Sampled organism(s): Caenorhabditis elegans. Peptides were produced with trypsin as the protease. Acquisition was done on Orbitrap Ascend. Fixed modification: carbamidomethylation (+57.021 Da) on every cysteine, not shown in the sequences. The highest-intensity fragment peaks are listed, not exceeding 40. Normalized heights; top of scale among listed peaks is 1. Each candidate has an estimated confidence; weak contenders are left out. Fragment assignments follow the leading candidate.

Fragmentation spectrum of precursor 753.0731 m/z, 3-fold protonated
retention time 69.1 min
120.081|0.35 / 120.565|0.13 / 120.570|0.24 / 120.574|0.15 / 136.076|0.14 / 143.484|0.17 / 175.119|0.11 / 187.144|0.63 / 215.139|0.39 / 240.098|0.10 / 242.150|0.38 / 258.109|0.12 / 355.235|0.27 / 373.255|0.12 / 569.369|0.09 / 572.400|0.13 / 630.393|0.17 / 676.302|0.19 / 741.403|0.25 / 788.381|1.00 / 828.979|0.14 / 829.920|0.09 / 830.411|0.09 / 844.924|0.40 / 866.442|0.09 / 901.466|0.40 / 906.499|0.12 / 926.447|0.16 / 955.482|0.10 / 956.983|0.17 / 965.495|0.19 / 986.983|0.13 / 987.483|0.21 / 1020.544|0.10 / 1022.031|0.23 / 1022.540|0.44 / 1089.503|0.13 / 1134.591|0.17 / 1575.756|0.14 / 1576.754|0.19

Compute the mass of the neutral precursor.
M = (m/z − 1.00728) × 3 = 2256.197 Da.

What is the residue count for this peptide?
19 residues long.

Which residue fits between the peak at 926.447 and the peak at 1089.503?
Gap of 163.056 observed, consistent with residue mass 163.063 for tyrosine (Y).

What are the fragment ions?
120.081 [immonium F] | 136.076 [immonium Y] | 175.119 [y1+] | 187.144 [a2+] | 215.139 [b2+] | 242.150 [internal IQ] | 355.235 [internal IIQ] | 569.369 [b5+] | 676.302 [y6+] | 788.381 [y13++] | 844.924 [y14++] | 901.466 [y15++] | 926.447 [y8+] | 956.983 [y16-NH3++] | 965.495 [y16++] | 1022.031 [y17++] | 1022.540 [y17++ isotope] | 1089.503 [y9+] | 1575.756 [y13+] | 1576.754 [y13+ isotope]

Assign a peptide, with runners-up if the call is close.
TIIQLLPEFLYHLSNGNER, 0.99

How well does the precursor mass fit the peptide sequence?
We calculate m/z 753.0707, so the error is +3.2 ppm.